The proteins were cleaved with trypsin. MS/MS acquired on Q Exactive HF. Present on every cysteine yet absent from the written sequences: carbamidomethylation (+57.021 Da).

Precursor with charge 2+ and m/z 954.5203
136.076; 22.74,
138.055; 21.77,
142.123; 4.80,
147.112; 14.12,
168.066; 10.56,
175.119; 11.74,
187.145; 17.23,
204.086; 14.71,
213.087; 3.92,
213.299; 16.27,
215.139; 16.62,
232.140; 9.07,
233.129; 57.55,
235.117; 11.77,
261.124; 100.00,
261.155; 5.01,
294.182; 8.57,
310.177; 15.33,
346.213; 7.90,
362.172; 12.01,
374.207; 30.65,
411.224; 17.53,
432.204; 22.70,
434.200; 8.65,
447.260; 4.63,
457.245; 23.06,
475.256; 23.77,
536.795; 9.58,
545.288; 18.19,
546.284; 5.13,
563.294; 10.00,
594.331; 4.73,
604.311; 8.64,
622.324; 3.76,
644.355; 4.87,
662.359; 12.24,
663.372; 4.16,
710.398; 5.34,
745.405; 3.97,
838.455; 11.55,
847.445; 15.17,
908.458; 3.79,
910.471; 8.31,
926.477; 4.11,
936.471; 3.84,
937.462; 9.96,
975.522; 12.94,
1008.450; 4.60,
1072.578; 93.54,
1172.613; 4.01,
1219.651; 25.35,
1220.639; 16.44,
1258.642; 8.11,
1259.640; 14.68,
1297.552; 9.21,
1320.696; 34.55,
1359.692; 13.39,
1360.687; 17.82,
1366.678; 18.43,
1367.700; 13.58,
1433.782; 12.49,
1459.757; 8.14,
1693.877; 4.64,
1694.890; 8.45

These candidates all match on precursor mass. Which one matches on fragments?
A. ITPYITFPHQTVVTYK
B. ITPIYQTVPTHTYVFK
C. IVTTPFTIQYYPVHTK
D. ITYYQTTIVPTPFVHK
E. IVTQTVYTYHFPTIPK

Option A.

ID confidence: confident, 99%
Assigned peaks: 136.076 = imm. Y; 147.112 = y(1); 187.145 = a(2); 215.139 = b(2); 294.182 = b(3)-H2O; 310.177 = y(2); 362.172 = TPY internal; 374.207 = PYI internal; 411.224 = y(3); 447.260 = a(4); 457.245 = b(4)-H2O; 475.256 = b(4); 536.795 = y(9)^2+; 563.294 = PHQTV internal; 622.324 = PYITF internal; 662.359 = PHQTVV internal; 710.398 = y(6); 838.455 = y(7); 847.445 = y(14)^2+; 975.522 = y(8); 1072.578 = y(9); 1219.651 = y(10); 1320.696 = y(11); 1433.782 = y(12); 1693.877 = y(14); 1694.890 = y(14) 13C